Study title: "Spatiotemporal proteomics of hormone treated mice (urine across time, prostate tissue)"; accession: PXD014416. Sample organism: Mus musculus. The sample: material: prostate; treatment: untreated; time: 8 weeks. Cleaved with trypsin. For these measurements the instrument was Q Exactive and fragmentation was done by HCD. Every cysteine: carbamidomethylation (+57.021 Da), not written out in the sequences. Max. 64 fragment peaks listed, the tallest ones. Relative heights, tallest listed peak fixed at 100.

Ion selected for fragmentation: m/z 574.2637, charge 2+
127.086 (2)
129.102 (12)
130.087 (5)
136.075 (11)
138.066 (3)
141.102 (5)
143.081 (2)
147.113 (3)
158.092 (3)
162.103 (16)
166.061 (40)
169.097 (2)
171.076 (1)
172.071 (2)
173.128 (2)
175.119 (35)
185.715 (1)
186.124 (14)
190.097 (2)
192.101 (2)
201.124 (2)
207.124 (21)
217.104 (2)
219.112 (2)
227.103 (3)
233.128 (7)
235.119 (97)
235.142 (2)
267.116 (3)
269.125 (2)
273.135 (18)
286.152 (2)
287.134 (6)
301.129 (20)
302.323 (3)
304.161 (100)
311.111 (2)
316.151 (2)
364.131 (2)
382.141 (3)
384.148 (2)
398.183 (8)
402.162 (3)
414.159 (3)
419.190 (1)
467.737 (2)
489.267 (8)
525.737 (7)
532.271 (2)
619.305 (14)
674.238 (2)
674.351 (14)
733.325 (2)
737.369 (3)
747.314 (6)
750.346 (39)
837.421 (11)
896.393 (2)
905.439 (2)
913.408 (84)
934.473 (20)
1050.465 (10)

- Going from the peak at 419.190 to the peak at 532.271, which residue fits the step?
  Gap of 113.081 observed, consistent with residue mass 113.084 for leucine or isoleucine (L/I).

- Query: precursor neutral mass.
  1146.513 Da, the result of (m/z minus 1.00728) times 2.

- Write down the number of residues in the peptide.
  9 residues.

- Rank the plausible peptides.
  PHYMSLDER [99%]

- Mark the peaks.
  136.08 is imm Y, 158.09 is y(1)-NH3, 173.13 is int. SL-CO, 175.12 is y(1), 201.12 is int. SL, 207.12 is a(2), 235.12 is b(2), 273.14 is int. HY-CO, 286.15 is y(2)-H2O, 287.13 is y(2)-NH3, 301.13 is int. HY, 304.16 is y(2), 316.15 is int. SLD, 364.13 is int. YMS-H2O, 382.14 is int. YMS, 398.18 is b(3), 402.16 is y(3)-NH3, 419.19 is y(3), 525.74 is y(8)^2+, 532.27 is y(4), 619.31 is y(5), 733.33 is y(6)-NH3, 750.35 is y(6), 913.41 is y(7), 1050.47 is y(8)

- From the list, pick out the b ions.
  b2 and b3.

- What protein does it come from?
  Mucin-2 (Fcgbpl1, E9PVG8), residues 454 to 462.

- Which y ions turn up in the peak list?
  y1, y2, y3, y4, y5, y6, y7 and y8.